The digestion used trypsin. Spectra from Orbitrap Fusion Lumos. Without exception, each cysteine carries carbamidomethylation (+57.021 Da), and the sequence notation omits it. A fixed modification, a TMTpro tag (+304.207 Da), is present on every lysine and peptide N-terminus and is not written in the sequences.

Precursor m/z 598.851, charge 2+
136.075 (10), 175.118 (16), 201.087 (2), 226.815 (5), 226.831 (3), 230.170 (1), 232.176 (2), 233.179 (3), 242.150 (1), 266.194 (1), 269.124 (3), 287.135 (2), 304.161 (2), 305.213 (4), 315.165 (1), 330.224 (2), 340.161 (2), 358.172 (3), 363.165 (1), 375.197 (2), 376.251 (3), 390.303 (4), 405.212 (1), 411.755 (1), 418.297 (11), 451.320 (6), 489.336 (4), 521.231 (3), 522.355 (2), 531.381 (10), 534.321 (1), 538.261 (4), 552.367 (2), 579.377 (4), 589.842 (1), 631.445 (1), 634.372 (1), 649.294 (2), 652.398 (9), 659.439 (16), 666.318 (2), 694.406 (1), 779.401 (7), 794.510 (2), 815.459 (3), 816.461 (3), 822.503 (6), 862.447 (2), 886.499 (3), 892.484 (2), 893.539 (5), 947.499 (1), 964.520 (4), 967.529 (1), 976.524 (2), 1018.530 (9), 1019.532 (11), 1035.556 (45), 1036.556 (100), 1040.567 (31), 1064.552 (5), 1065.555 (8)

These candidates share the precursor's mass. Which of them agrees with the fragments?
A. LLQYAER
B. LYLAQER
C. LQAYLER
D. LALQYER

The answer is A.

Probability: 0.99
Annotation: 136.075 (immonium Y) | 175.118 (y1) | 287.135 (y2-NH3) | 304.161 (y2) | 305.213 (whole tag) | 358.172 (y3-NH3) | 363.165 (internal-QYA) | 375.197 (y3) | 390.303 (a1) | 405.212 (internal-LQY) | 418.297 (b1) | 521.231 (y4-NH3) | 531.381 (b2) | 538.261 (y4) | 589.842 (parent-H2O^2+) | 631.445 (a3) | 649.294 (y5-NH3) | 659.439 (b3) | 666.318 (y5) | 779.401 (y6) | 794.510 (a4) | 822.503 (b4) | 893.539 (b5)